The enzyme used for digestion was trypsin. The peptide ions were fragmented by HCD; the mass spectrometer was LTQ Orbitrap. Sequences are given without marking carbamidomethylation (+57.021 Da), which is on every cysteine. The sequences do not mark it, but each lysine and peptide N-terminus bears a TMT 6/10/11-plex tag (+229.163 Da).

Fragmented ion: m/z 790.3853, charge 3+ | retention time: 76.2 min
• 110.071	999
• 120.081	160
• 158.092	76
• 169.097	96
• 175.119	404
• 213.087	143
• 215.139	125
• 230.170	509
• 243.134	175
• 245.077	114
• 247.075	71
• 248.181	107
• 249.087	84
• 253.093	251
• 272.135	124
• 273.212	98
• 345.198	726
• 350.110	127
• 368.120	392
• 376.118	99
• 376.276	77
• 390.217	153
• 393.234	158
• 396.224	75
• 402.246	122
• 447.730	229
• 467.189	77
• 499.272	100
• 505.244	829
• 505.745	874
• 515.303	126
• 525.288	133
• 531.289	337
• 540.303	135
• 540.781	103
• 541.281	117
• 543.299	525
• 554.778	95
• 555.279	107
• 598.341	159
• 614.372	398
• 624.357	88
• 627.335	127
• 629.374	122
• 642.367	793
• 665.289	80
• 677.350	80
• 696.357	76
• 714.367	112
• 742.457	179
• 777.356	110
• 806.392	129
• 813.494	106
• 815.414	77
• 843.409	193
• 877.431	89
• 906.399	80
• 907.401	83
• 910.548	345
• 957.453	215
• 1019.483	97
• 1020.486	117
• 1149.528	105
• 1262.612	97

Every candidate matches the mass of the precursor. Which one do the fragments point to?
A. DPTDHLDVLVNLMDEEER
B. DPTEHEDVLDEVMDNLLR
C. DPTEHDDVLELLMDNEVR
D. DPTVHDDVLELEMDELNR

(D)

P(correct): 99%
Peak identities: 110.071 immonium H, 158.092 y1-NH3, 175.119 y1, 215.139 int LE-CO, 230.170 whole tag, 243.134 int LE, 245.077 int DE, 247.075 int MD, 253.093 int HD, 272.135 y2-NH3, 345.198 b1, 368.120 int HDD, 376.118 int EMD, 390.217 b5^2, 402.246 y3, 447.730 b6^2, 467.189 int VHDD, 505.244 b7^2, 505.745 b7^2+i, 515.303 a3, 525.288 b3-H2O, 531.289 y4, 543.299 b3, 554.778 b8^2, 555.279 b8^2+i, 614.372 a4, 624.357 b4-H2O, 642.367 b4, 665.289 int PTVHDD, 777.356 y6, 906.399 y7, 907.401 y7+i, 1019.483 y8, 1020.486 y8+i